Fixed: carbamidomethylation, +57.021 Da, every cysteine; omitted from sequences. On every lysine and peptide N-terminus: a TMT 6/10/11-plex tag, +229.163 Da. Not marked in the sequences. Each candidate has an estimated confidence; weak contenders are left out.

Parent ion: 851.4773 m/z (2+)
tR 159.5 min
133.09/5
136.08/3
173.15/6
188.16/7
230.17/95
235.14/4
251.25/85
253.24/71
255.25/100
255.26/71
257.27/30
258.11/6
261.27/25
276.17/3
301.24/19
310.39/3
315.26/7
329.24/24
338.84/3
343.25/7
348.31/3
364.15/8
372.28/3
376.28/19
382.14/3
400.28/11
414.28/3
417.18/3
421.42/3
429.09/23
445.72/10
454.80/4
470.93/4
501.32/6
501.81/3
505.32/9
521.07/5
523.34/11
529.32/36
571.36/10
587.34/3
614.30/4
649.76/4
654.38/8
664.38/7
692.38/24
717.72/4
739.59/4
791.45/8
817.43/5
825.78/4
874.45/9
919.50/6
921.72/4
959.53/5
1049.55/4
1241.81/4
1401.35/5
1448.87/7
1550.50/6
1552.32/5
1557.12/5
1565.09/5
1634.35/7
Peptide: VAEYVQEMFK
Probability: 90%
Other contenders: n/a
Modified residues: only the fixed ones
Chemical formula: C73[13C]8H126N14[15N]2O21S
Calculated mass: 1700.9213 Da
Precursor mass error: +11.0 ppm
Cleavages seen: 9 of 9
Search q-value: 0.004
Peak annotations: y(1) (376.28), y(2) (523.34), y(3) (654.38), b(1) (329.24), b(2) (400.28), b(3) (529.32), b(4) (692.38), b(5) (791.45), b(6) (919.50), a(1) (301.24), a(2) (372.28), a(3) (501.32), int AEY (364.15), Imm-Y (136.08), whole tag (230.17)

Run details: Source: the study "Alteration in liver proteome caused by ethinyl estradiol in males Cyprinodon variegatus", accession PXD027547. The sample material stems from Cyprinodon variegatus. Conditions of this sample: run type: fraction series; material: liver; sex: male; TMT mix: 5 ethinyl estradiol 100 ng/L pools and 5 solvent control (DMSO) pools; time: 7 days exposure. The digest was prepared with trypsin. Instrument of acquisition: LTQ Orbitrap Elite.